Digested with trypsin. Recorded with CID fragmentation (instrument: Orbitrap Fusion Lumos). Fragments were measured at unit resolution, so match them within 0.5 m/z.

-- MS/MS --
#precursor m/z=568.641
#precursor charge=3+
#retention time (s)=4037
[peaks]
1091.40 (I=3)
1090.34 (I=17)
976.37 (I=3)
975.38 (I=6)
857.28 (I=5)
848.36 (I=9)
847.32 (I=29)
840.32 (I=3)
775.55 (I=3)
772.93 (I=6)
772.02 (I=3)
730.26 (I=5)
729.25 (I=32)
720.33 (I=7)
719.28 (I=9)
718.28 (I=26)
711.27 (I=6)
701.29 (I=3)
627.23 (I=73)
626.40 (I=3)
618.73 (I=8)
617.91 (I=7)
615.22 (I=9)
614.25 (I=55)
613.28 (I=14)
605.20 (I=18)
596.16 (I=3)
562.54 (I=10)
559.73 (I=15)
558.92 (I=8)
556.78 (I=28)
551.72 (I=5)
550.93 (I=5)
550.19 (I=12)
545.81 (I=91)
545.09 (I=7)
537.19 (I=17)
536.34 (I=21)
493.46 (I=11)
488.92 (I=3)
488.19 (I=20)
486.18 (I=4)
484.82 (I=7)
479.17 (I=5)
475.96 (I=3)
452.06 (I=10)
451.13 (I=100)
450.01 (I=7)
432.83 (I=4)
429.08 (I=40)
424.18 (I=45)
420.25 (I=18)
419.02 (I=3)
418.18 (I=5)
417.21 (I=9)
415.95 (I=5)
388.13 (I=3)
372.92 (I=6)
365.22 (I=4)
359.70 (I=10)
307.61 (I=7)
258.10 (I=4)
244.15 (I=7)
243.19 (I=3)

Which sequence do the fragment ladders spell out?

The 3+ precursor ion, m/z 568.641, has neutral mass 1702.901 Da.

y ions, from the C-terminus, starting at water plus a proton (19.018):
y1 451.13: +432.11 = K(+304.21)
y2 614.25: +163.12 = Y
y3 729.25: +115.00 = D
y4 857.28: +128.03 = Q
Gap from the last y ion to MH+: 846.63 = a gap, not read here

Reading from the N-terminal end, the b series starts at a proton (1.007):
b ion 605.20: +604.19 = a gap that could be H + Y, or N + W, after taking off the terminal +304.21
b ion 718.28: +113.08 = L/I
b ion 847.32: +129.04 = E
b ion 975.38: +128.06 = Q
b ion 1090.34: +114.96 = D
Last b ion to MH+ minus water: 595.56 = a gap that could be K(+304.21) + Y

That gives <604.19>LEQDYK[+304.2071]; these steps do not settle the rest. L stands for leucine or isoleucine, which have the same mass.

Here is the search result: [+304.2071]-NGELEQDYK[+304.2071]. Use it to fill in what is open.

Gap 604.19 -> [+304.2071]-NGE (604.314)
Total: 1702.902 Da calculated, 1702.901 Da from the precursor.

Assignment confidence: 99%
Peaks accounted for:
307.61,y2^2
359.70,b4^2
365.22,y3^2
420.25,y4-H2O^2
424.18,b5^2
429.08,y4^2
451.13,y1
452.06,y1 isotope
479.17,b6-H2O^2
488.19,b6^2
493.46,y5^2
545.81,b7^2
550.19,y6^2
562.54,precursor-H2O^3
605.20,b3
614.25,y2
615.22,y2 isotope
627.23,b8^2
701.29,b4-NH3
711.27,y3-H2O
718.28,b4
719.28,b4 isotope
729.25,y3
730.26,y3 isotope
840.32,y4-NH3
847.32,b5
848.36,b5 isotope
857.28,y4
975.38,b6
976.37,b6 isotope
1090.34,b7
1091.40,b7 isotope